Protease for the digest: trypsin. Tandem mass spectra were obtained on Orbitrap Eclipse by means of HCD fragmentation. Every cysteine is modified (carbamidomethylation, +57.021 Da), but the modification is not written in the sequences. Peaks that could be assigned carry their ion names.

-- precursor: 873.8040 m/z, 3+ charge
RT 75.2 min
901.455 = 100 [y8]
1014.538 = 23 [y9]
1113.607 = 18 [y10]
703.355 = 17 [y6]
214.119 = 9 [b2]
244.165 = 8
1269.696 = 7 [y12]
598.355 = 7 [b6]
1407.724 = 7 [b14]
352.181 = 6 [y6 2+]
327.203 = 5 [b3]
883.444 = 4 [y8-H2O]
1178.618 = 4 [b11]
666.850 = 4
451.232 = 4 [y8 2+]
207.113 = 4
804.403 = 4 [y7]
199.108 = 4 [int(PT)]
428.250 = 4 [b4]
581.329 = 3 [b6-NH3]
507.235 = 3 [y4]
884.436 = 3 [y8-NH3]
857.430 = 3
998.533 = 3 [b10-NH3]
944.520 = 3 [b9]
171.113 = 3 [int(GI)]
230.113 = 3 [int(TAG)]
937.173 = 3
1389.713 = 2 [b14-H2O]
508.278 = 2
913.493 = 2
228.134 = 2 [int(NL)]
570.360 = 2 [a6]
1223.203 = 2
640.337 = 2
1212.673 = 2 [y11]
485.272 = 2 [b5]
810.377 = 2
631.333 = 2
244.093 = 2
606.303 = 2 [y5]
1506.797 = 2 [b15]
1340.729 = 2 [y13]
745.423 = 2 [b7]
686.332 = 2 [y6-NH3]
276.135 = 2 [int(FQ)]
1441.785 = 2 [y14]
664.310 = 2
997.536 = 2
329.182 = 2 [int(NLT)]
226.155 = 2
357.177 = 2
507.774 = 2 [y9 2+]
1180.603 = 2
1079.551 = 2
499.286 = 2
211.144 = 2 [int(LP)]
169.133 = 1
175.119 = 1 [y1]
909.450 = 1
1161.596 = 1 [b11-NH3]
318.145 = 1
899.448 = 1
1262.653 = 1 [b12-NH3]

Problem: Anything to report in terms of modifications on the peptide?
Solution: No modifications to list.

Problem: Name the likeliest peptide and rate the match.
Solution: VNLTGIFQAAYTAGVVLPTPVATCR [99%]

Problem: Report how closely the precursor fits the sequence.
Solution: The calculated m/z is 873.8036, so the error is +0.4 ppm.